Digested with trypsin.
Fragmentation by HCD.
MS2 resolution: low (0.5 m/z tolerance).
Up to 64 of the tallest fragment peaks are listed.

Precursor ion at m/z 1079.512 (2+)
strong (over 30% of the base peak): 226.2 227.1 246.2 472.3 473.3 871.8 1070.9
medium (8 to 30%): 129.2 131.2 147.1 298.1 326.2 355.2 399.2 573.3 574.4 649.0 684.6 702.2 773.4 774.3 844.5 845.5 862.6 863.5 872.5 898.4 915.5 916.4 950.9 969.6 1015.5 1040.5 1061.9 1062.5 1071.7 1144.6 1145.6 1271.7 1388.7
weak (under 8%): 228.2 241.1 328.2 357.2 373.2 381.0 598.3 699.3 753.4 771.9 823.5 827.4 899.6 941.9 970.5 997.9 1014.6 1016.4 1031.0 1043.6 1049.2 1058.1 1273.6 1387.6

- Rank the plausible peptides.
  * EEGTPKENETQAAAETPEVK - firm

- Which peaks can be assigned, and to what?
  147.1 -> y1 | 246.2 -> y2 | 472.3 -> y4 | 573.3 -> y5 | 702.2 -> y6 | 773.4 -> y7 | 844.5 -> y8 | 915.5 -> y9 | 1043.6 -> y10 | 1144.6 -> y11 | 1273.6 -> y12 | 1387.6 -> y13 | 871.8 -> y16²⁺ | 1015.5 -> y19²⁺ | 1014.6 -> b9 | 129.2 -> y1-H2O | 357.2 -> y3-H2O | 827.4 -> y8-NH3 | 898.4 -> y9-NH3 | 862.6 -> y16-H2O²⁺ | 241.1 -> b2-H2O | 298.1 -> b3-H2O | 399.2 -> b4-H2O | 753.4 -> b7-H2O | 1070.9 -> precursor-H2O²⁺ | 473.3 -> y4 13C | 574.4 -> y5 13C | 916.4 -> y9 13C